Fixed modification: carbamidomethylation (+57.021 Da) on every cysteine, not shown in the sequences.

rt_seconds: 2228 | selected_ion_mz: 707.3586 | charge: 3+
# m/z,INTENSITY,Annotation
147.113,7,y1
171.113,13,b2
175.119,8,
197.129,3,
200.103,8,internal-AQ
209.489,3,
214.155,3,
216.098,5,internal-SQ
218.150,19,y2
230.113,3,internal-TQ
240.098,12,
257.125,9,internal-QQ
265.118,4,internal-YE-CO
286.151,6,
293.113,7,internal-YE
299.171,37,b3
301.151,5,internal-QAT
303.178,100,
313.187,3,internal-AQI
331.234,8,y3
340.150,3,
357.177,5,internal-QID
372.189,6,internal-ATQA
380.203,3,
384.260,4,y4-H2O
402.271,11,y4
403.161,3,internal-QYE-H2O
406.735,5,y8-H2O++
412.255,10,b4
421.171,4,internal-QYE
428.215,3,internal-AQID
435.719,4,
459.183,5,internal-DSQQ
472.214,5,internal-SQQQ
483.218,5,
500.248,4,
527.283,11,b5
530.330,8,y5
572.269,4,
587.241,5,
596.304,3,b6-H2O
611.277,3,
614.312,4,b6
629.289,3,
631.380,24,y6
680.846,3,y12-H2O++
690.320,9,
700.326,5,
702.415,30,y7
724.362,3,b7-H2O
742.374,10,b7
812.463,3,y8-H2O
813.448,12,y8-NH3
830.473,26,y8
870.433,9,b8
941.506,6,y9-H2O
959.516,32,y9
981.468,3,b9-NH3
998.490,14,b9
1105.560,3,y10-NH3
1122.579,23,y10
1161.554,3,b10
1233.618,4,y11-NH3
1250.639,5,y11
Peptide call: VAQIDSQQQYEQATQAIAK 99%
Chemical formula: C90H146N26O33 | Precursor mass error: -0.3 ppm | Bonds covered: 17 of 18 | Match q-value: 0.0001 | Source protein: L-glutamate gamma-semialdehyde dehydrogenase (putA, P74275) | Location: 2-20 | Protein's organism: Synechocystis sp. | Order taken from the database: V1-A2

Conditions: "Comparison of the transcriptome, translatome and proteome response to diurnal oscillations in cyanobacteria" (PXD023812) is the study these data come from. Sample species: Synechocystis sp. PCC 6803 substr. GT-I. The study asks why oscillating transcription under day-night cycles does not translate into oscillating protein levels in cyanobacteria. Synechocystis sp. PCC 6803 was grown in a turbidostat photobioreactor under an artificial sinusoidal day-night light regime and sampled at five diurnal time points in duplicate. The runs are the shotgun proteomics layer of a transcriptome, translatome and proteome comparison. The sample: strain: PCC 6803 substrain GT-I; material: cells; medium: BG-11; setting: turbidostat photobioreactor, artificial day-night light regime, 7% CO2. Protease: trypsin. Run on Q Exactive HF, fragmented with HCD.